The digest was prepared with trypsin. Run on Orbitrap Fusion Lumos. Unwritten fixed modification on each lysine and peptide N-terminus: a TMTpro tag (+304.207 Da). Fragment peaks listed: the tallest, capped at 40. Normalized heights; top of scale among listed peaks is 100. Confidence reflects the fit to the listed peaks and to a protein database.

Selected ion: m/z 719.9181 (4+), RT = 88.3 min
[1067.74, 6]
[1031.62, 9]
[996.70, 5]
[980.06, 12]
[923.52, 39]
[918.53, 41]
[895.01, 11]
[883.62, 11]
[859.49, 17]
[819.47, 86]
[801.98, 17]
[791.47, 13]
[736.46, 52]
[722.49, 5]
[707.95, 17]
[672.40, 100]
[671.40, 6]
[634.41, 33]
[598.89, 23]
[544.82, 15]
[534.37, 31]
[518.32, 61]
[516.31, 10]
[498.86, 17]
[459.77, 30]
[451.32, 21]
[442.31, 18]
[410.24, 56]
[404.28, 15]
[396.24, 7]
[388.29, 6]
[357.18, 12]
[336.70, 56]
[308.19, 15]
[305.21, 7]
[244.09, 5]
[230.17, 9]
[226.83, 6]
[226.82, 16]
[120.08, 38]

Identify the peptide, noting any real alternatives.
VNPGFVLGADMGFAEAIKK
Conf.: near certain

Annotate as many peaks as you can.
120.08 [immonium F], 244.09 [internal-GAD], 305.21 [whole tag], 357.18 [internal-LGAD], 404.28 [b1], 442.31 [y2++], 451.32 [y1], 498.86 [y3++], 518.32 [b2], 534.37 [y4++], 598.89 [y5++], 634.41 [y6++], 672.40 [b4], 707.95 [y7++], 736.46 [y8++], 791.47 [a5], 801.98 [y9++], 819.47 [b5], 859.49 [y10++], 883.62 [y2], 895.01 [y11++], 918.53 [b6], 923.52 [y12++], 980.06 [y13++], 996.70 [y3], 1031.62 [b7], 1067.74 [y4]